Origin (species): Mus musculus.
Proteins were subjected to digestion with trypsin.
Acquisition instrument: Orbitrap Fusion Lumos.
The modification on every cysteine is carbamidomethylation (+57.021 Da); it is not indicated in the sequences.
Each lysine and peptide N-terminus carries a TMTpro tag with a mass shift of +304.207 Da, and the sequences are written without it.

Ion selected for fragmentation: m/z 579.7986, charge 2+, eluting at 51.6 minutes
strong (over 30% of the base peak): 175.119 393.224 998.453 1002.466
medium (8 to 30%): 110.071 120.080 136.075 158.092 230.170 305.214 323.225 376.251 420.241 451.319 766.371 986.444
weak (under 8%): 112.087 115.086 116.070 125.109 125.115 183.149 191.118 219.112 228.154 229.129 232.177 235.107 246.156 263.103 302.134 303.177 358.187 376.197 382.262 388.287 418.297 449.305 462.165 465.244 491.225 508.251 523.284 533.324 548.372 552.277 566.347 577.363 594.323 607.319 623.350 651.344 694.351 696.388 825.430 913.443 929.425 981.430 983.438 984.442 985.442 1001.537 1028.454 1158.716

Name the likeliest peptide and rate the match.
CSVDFAR [99%]

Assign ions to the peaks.
- y1, 175.119
- y2, 246.156
- y3, 393.224
- y4, 508.251
- y5, 607.319
- y6, 694.351
- b1, 465.244
- b2, 552.277
- b3, 651.344
- b4, 766.371
- b5, 913.443
- y1-NH3, 158.092
- y2-NH3, 229.129
- y3-NH3, 376.197
- y4-NH3, 491.225
- a3, 623.350
- internal-SVD, 302.134
- imm. R-NH3, 112.087
- imm. F, 120.080
- cleaved tag, 305.214

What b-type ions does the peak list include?
b1, b2, b3, b4 and b5.